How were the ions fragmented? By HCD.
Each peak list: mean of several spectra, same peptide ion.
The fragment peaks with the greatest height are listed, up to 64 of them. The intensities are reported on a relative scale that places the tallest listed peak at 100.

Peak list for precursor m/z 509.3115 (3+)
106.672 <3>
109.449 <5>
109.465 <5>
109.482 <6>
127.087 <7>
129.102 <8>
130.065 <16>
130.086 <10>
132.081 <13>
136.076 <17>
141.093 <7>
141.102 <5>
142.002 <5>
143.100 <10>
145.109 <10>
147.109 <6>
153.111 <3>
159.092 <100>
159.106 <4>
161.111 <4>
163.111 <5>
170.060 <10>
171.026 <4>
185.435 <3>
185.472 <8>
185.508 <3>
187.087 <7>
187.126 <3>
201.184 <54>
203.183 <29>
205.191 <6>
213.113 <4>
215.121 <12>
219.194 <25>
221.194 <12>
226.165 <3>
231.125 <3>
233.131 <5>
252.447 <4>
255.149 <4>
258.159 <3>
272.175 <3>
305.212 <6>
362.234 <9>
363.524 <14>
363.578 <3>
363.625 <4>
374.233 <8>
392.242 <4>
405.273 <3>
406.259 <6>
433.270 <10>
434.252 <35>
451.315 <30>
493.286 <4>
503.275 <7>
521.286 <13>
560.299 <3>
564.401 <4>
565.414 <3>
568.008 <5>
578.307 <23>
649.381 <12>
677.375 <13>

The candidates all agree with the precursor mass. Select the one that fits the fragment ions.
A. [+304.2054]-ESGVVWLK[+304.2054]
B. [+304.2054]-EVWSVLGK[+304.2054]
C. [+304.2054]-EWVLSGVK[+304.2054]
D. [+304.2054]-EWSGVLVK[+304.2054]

It is A, [+304.2054]-ESGVVWLK[+304.2054].

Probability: 99%
Marked peaks:
ion	m/z
y1+	451.315
y1++	226.165
y2+	564.401
b1+	434.252
b2+	521.286
b3+	578.307
b4+	677.375
b2-H2O+	503.275
b3-H2O+	560.299
a1+	406.259
a2+	493.286
a4+	649.381
immonium W	159.092
tag ion	305.212
y2+ 13C	565.414